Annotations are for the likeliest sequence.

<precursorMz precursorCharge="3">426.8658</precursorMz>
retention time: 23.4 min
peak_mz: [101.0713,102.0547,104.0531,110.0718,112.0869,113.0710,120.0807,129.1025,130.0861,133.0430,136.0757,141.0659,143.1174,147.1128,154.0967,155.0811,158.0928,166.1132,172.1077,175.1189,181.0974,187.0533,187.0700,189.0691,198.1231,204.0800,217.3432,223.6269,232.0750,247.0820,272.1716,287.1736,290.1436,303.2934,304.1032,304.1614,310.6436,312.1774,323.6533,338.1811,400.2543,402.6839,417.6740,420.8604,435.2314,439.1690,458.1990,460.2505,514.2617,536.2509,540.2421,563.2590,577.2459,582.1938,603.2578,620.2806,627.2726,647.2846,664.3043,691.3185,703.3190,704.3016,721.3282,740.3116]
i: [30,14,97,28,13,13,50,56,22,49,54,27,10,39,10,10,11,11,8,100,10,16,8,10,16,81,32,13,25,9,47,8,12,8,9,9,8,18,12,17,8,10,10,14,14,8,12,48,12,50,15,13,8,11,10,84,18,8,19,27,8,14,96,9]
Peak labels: 175.1189 y1 +R | 166.1132 y2(2+) +R | 223.6269 y3(2+) +D | 402.6839 y6(2+) +DQD | 540.2421 y8(2+) +FQ | 158.0928 y1-NH3 | 458.1990 b4-NH3 | 101.0713 a1 | 172.1077 a2 | 420.8604 prec-H2O(3+) | 112.0869 R-NH3 immonium | 120.0807 F immonium
Suggested sequence: QAFQDQDDRR
Estimated probability: 0.98
PTMs: none | Molecular formula: C51H79N19O20 | Calculated monoisotopic mass: 1277.5749 Da | Bonds covered: 5 of 9 | From protein: Glucose-fructose oxidoreductase domain-containing protein 1 (GFOD1, Q9NXC2) | Protein positions: 315-324

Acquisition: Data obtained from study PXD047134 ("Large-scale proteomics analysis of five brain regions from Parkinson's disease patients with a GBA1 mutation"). Source organism: Homo sapiens. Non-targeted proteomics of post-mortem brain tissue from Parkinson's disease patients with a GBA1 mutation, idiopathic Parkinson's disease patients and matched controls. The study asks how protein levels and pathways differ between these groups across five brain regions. Experimental condition: material: brain tissue; clinical group: control. Digestion was done with trypsin. The fragmentation method was HCD, and the measurements were made on Q Exactive HF.